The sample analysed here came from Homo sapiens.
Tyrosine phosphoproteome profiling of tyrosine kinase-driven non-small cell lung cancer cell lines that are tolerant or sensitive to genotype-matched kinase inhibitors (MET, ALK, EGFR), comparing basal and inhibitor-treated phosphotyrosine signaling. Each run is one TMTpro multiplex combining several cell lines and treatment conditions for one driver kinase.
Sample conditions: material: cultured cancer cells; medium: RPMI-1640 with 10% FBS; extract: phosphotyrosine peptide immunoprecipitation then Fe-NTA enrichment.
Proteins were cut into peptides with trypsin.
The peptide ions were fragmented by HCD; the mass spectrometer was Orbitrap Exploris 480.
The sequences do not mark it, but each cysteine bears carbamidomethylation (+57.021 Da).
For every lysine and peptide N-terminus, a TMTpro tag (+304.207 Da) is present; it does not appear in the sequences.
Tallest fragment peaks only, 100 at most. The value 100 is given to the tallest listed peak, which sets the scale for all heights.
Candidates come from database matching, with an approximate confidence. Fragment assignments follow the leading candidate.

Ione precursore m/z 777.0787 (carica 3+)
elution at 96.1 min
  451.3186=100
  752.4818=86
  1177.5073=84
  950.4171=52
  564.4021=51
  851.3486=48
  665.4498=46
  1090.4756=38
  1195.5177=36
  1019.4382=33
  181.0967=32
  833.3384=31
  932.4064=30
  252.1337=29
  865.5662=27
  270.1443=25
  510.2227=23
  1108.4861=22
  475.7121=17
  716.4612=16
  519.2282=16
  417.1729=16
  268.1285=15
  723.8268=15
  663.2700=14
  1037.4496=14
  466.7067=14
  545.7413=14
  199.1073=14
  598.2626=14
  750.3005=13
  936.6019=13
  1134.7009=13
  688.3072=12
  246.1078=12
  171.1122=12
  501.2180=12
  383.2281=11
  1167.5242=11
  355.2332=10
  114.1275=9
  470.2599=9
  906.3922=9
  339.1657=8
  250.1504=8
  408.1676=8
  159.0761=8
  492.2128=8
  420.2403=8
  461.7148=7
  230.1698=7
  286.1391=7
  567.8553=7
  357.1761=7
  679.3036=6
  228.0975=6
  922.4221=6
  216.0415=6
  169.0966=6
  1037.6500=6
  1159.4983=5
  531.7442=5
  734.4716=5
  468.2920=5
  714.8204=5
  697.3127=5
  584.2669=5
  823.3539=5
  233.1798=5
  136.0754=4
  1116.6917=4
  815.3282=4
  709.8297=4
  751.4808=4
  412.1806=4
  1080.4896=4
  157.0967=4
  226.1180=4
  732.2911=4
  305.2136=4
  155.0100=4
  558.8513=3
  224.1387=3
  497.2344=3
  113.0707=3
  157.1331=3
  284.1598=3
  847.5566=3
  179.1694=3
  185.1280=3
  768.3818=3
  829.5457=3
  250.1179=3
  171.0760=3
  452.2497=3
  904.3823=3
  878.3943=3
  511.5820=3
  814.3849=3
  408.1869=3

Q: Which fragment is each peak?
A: 451.3186 y1, 752.4818 y4, 1177.5073 b8-H2O, 950.4171 b5, 564.4021 y2, 851.3486 b4, 665.4498 y3, 1090.4756 b7-H2O, 1195.5177 b8, 1019.4382 b6-H2O, 181.0967 int. PT-H2O, 833.3384 b4-H2O, 932.4064 b5-H2O, 252.1337 int. PTA-H2O, 865.5662 y5, 270.1443 int. PTA, 1108.4861 b7, 268.1285 int. SPT-H2O, 663.2700 b2, 1037.4496 b6, 199.1073 int. PT, 750.3005 b3, 936.6019 y6, 1134.7009 y8, 246.1078 int. SAS, 171.1122 int. PT-CO, 383.2281 int. PTAL, 1167.5242 a8, 470.2599 int. PTALS, 159.0761 int. SA, 420.2403 b1, 286.1391 int. SPT, 567.8553 y8^2, 357.1761 int. ASPT, 228.0975 int. SAS-H2O, 922.4221 a5, 216.0415 Y(ph) immonium, 1037.6500 y7, 734.4716 y4-H2O, 823.3539 a4, 136.0754 Y immonium, 1116.6917 y8-H2O, 1080.4896 a7, 732.2911 b3-H2O, 305.2136 tag ion, 558.8513 y8-H2O^2, 157.1331 int. AL-CO, 847.5566 y5-H2O, 185.1280 int. AL

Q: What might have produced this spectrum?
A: DY(+79.97)STVSASPTALSTLK (0.99)

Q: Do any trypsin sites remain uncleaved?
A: None present.

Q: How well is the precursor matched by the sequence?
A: Calc. m/z 777.0776, error +1.4 ppm.

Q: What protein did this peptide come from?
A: Rho guanine nucleotide exchange factor 5 (ARHGEF5, Q12774), residues 655 to 670.

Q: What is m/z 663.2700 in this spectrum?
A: That peak, m/z 663.2700, is b2: the first 2 residues (DY), charge 1+.